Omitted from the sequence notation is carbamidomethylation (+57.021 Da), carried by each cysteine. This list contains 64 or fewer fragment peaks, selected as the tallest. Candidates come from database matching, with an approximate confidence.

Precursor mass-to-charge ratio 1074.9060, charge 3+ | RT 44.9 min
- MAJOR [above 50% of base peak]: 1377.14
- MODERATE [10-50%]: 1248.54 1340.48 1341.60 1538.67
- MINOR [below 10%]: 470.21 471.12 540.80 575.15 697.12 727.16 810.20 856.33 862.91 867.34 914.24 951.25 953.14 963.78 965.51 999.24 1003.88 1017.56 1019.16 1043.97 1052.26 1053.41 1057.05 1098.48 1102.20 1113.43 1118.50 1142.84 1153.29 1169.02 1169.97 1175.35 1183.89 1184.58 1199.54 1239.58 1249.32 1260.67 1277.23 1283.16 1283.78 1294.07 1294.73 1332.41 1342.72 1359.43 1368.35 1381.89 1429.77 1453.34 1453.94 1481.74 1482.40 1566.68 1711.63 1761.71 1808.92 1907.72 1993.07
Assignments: b25++ = 1377.14 | b28++ = 1538.67 | b12+ or b24++ = 1341.60 | b22++ = 1248.54 | b21++ = 1183.89 | b23++ = 1277.23 | y4+ = 470.21 | y10+ = 1118.50 | b27++ = 1482.40 | b22-H2O++ = 1239.58 | b18++ = 1017.56 | y4+ 13C = 471.12 | y8+ = 856.33
Peptide call: VGYLAQEPQLNKESTVFEAVYEGEAPIIK (90%)
Modifications: none; Formula: C147H228N34O47; Precursor error: +14.4 ppm; Share of listed intensity explained: 55%; Organism: Trichococcus patagoniensis; Measured neutral mass: 3221.696 Da

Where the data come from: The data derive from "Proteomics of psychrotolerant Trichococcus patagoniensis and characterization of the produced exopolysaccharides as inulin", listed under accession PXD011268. The sample was obtained from Trichococcus patagoniensis. The study examines cold adaptation in the psychrotolerant bacterium Trichococcus patagoniensis, which grows best at 30 °C but can grow below 0 °C and produces exopolysaccharide in the cold. Proteomes of cells grown at 0 °C and 30 °C were compared in quadruplicate cultures. Each sample was split into 4 gel slices, and the exopolysaccharide was characterised. The sample: strain: DSM 18806T; material: cells; treatment: growth at 0 °C; extract: French press lysate, in-gel tryptic digest; fraction: gel slice b. Proteolysis was carried out with trypsin. Which instrument and fragmentation? LTQ Orbitrap and CID. MS2 resolution: low (0.5 m/z tolerance).